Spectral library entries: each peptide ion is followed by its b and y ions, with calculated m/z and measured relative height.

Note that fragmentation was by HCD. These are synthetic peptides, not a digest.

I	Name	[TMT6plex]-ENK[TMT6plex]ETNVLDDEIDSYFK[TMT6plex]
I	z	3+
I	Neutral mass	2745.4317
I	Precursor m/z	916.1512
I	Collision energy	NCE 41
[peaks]
• 359.213 → 13 (b1)
• 376.276 → 47 (y1)
• 415.760 → 5 (b3++)
• 473.256 → 7 (b2)
• 480.282 → 19 (b4++)
• 523.344 → 40 (y2)
• 530.806 → 17 (b5++)
• 587.827 → 100 (b6++)
• 637.361 → 27 (b7++)
• 686.407 → 16 (y3)
• 693.903 → 9 (b8++)
• 751.417 → 22 (b9++)
• 773.440 → 38 (y4)
• 808.930 → 34 (b10++)
• 830.514 → 3 (b3)
• 873.452 → 12 (b11++)
• 888.466 → 21 (y5)
• 959.556 → 5 (b4)
• 987.507 → 5 (b13++)
• 1001.551 → 6 (y6)
• 1060.604 → 2 (b5)
• 1130.593 → 4 (y7)
• 1174.647 → 9 (b6)
• 1245.620 → 4 (y8)
• 1273.715 → 3 (b7)
• 1360.647 → 3 (y9)
• 1473.731 → 2 (y10)
• 1501.826 → 1 (b9)
• 1616.853 → 1 (b10)

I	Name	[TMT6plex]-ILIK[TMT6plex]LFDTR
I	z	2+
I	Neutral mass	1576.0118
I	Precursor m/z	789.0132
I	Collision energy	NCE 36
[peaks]
• 175.119 → 7 (y1)
• 276.167 → 100 (y2)
• 343.254 → 13 (b1)
• 391.194 → 2 (y3)
• 456.338 → 9 (b2)
• 463.844 → 1 (b4++)
• 520.386 → 2 (b5++)
• 538.262 → 2 (y4)
• 569.422 → 6 (b3)
• 593.920 → 2 (b6++)
• 617.890 → 2 (y8++)
• 651.346 → 1 (y5)
• 651.433 → 9 (b7++)
• 701.957 → 3 (b8++)
• 926.680 → 7 (b4)
• 1008.604 → 5 (y6)
• 1039.764 → 4 (b5)
• 1121.688 → 6 (y7)
• 1186.833 → 4 (b6)
• 1234.772 → 14 (y8)
• 1301.860 → 58 (b7)
• 1402.907 → 5 (b8)

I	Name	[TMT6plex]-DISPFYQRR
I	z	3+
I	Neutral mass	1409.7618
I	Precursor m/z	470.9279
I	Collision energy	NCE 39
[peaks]
• 166.114 → 1 (y2++)
• 175.119 → 54 (y1)
• 230.143 → 3 (y3++)
• 311.675 → 7 (y4++)
• 331.220 → 2 (y2)
• 345.197 → 44 (b1)
• 385.209 → 2 (y5++)
• 433.735 → 18 (y6++)
• 458.281 → 49 (b2)
• 459.279 → 14 (y3)
• 477.251 → 15 (y7++)
• 533.793 → 45 (y8++)
• 545.313 → 100 (b3)
• 618.832 → 6 (b8++)
• 622.342 → 7 (y4)
• 769.410 → 2 (y5)
• 789.434 → 13 (b5)
• 866.463 → 4 (y6)
• 952.498 → 2 (b6)
• 953.495 → 4 (y7)

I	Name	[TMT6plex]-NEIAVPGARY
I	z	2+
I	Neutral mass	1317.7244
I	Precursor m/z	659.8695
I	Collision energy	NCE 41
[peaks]
• 182.081 → 2 (y1)
• 338.182 → 4 (y2)
• 344.213 → 21 (b1)
• 409.219 → 2 (y3)
• 466.241 → 2 (y4)
• 473.256 → 66 (b2)
• 563.294 → 31 (y5)
• 569.333 → 5 (b9++)
• 586.340 → 56 (b3)
• 657.377 → 100 (b4)
• 662.362 → 7 (y6)
• 733.399 → 15 (y7)
• 756.445 → 38 (b5)
• 846.483 → 20 (y8)
• 910.520 → 4 (b7)
• 975.526 → 8 (y9)

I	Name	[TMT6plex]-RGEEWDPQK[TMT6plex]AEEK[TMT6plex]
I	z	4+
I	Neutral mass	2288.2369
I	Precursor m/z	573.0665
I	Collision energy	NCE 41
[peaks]
• 193.639 → 2 (b1++)
• 222.150 → 2 (b2++)
• 286.671 → 10 (b3++)
• 351.193 → 24 (b4++)
• 376.276 → 12 (y1)
• 386.271 → 4 (b1)
• 429.927 → 2 (y7+++)
• 444.232 → 7 (b5++)
• 501.746 → 100 (b6++)
• 505.318 → 13 (y2)
• 528.956 → 2 (b9+++)
• 531.832 → 14 (y5++)
• 550.272 → 2 (b7++)
• 552.635 → 1 (b10+++)
• 572.335 → 3 (b3)
• 573.310 → 21 (y10+++)
• 595.861 → 9 (y6++)
• 614.301 → 2 (b8++)
• 634.361 → 12 (y3)
• 644.387 → 63 (y7++)
• 701.378 → 9 (b4)
• 701.901 → 3 (y8++)
• 705.398 → 20 (y4)
• 794.940 → 1 (y9++)
• 859.462 → 2 (y10++)
• 887.457 → 3 (b5)
• 1002.484 → 25 (b6)
• 1227.596 → 1 (b8)

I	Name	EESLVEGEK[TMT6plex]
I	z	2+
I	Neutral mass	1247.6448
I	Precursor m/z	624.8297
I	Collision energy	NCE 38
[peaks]
• 259.092 → 19 (b2)
• 346.124 → 21 (b3)
• 376.276 → 55 (y1)
• 459.209 → 5 (b4)
• 505.318 → 21 (y2)
• 562.340 → 84 (y3)
• 691.382 → 100 (y4)
• 790.451 → 45 (y5)
• 903.535 → 6 (y6)
• 990.567 → 7 (y7)

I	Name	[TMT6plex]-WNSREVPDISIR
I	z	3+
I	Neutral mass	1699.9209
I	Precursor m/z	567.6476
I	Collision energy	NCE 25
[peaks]
• 175.119 → 57 (y1)
• 350.703 → 21 (y6++)
• 387.216 → 21 (b4++)
• 451.738 → 21 (b5++)
• 488.319 → 100 (y4)
• 501.272 → 14 (b6++)
• 530.292 → 7 (b2)

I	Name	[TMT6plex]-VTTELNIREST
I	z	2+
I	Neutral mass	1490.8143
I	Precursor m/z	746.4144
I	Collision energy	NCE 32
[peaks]
• 120.066 → 4 (y1)
• 207.098 → 4 (y2)
• 329.239 → 80 (b1)
• 336.140 → 2 (y3)
• 430.286 → 23 (b2)
• 492.241 → 10 (y4)
• 531.334 → 12 (b3)
• 578.848 → 49 (b8++)
• 605.325 → 8 (y5)
• 643.369 → 25 (b9++)
• 660.377 → 58 (b4)
• 686.885 → 29 (b10++)
• 719.368 → 9 (y6)
• 773.461 → 37 (b5)
• 832.452 → 36 (y7)
• 887.504 → 61 (b6)
• 961.495 → 11 (y8)
• 1000.588 → 24 (b7)
• 1062.543 → 31 (y9)
• 1163.590 → 100 (y10)